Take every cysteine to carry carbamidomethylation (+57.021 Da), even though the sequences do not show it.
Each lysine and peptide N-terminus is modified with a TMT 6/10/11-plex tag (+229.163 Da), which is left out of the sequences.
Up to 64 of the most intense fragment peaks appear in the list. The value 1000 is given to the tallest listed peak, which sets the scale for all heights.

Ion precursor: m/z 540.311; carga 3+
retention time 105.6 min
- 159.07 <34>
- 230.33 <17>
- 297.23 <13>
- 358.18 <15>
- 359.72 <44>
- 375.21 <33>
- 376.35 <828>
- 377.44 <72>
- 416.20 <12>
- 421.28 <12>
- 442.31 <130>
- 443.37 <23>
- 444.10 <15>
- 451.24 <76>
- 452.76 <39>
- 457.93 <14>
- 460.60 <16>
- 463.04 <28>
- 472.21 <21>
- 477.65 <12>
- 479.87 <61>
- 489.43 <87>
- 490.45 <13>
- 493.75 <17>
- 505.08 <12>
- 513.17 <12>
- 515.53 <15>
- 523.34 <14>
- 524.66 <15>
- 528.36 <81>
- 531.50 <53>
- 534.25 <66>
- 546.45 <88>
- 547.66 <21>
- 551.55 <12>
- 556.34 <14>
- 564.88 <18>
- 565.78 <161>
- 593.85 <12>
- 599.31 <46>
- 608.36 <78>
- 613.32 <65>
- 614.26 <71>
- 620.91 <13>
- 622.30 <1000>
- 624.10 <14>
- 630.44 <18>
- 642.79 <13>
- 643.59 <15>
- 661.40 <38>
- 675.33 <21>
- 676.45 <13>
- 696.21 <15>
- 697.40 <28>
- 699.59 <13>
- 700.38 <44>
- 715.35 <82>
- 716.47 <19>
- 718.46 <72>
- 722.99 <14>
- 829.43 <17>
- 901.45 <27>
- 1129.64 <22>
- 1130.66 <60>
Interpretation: GVEVTWGDGIK [firm]
Mods: only the fixed ones; Chemical formula: C68[13C]8H121N15[15N]2O21; Monoisotopic mass: 1617.9132 Da; Intensity explained: 79%; Bonds covered: 6 of 10; Protein match: Cation-chloride cotransporter (PAPYR_3333, A0ABQ8US18); Position in protein: 458-468; Species: Paratrimastix pyriformis
Ion assignments: 159.07 = imm(W), 359.72 = y5²⁺, 376.35 = y1, 377.44 = y1 isotope, 442.31 = b6-H2O²⁺, 451.24 = b6²⁺, 452.76 = y6²⁺, 479.87 = b7²⁺, 489.43 = y2, 490.45 = y2 isotope, 528.36 = b8-H2O²⁺ or y3-H2O, 546.45 = y3, 565.78 = b9²⁺, 608.36 = y9-H2O²⁺, 613.32 = b10-H2O²⁺, 622.30 = b10²⁺, 661.40 = y4, 697.40 = b5-H2O, 715.35 = b5, 716.47 = b5 isotope, 718.46 = y5, 901.45 = b6, 1130.66 = b9

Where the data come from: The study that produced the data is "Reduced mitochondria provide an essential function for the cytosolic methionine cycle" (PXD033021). The material is from Paratrimastix pyriformis. Conditions of this sample: material: cells; tmt channels: differential centrifugation subcellular fractions (LOPIT). Protease used: trypsin. Data were collected with CID fragmentation on Orbitrap Fusion. MS2 resolution: low (0.5 m/z tolerance).